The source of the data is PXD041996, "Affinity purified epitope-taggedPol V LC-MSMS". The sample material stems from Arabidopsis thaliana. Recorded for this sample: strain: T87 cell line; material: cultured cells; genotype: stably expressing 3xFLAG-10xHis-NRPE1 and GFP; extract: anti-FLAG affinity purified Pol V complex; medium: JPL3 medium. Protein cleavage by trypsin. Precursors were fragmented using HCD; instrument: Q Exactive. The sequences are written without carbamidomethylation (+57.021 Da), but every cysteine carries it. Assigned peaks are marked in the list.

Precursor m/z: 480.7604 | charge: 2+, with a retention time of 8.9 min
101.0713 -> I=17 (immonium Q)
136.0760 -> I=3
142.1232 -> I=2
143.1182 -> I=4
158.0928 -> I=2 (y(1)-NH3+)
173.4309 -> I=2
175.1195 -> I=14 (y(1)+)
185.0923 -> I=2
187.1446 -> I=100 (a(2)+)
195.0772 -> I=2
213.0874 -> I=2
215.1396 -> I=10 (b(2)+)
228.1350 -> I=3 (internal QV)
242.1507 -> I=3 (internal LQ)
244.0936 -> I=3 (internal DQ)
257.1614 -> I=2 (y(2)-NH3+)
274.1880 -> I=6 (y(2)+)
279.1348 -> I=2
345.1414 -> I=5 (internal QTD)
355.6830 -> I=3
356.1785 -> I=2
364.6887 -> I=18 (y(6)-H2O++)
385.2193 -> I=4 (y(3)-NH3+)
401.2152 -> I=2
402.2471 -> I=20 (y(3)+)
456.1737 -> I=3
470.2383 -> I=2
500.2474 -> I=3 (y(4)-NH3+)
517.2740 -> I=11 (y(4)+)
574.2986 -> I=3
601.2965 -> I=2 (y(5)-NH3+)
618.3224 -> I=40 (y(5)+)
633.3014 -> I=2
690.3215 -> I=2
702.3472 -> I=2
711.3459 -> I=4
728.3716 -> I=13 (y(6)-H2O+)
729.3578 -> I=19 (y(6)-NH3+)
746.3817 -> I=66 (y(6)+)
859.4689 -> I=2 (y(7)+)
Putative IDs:
- TLQTDQVR	high
PTMs: none; Calculated monoisotopic mass: 959.5036 Da; Precursor error: +2.7 ppm; Measured neutral mass: 959.506 Da; Order not shown by the fragments: none